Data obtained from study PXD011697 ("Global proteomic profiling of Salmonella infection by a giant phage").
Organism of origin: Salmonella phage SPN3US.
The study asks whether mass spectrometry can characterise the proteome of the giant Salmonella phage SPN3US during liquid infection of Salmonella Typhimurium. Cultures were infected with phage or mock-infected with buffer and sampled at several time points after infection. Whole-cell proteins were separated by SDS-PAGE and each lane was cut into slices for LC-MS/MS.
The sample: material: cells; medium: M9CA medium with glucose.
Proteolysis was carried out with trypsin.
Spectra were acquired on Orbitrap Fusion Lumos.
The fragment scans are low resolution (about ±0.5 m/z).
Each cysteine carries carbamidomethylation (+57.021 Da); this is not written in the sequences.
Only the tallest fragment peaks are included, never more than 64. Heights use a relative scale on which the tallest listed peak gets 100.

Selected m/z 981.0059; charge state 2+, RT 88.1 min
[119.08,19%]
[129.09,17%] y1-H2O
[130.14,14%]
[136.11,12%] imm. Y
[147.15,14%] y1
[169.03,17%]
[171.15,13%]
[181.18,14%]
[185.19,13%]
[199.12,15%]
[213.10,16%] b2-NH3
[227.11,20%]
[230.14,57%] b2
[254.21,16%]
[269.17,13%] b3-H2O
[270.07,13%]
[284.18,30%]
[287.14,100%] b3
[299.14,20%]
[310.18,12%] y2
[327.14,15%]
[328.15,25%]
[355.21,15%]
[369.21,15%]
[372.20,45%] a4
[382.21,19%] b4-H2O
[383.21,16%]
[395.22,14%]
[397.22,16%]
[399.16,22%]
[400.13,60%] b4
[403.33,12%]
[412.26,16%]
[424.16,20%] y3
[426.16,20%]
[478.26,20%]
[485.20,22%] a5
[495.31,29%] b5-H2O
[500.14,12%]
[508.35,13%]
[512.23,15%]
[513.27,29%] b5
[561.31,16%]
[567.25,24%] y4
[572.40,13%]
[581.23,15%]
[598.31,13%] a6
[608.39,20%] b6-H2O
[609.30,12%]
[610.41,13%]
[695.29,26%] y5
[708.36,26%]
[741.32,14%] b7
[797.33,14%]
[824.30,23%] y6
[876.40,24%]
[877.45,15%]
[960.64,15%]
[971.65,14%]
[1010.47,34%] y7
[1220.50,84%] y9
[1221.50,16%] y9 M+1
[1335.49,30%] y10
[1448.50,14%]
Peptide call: TQGLLLDPIWEQE(+14.02)NYK (confidence 90%)
Elemental formula: C90H137N21O28
Precursor mass error: +1.6 ppm
Intensity explained: 54%
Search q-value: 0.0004
Source protein: Putative major capsid protein (SPN3US_0075, G5DEG8)
Residues whose order the peaks leave open: T1-Q2, P8-I9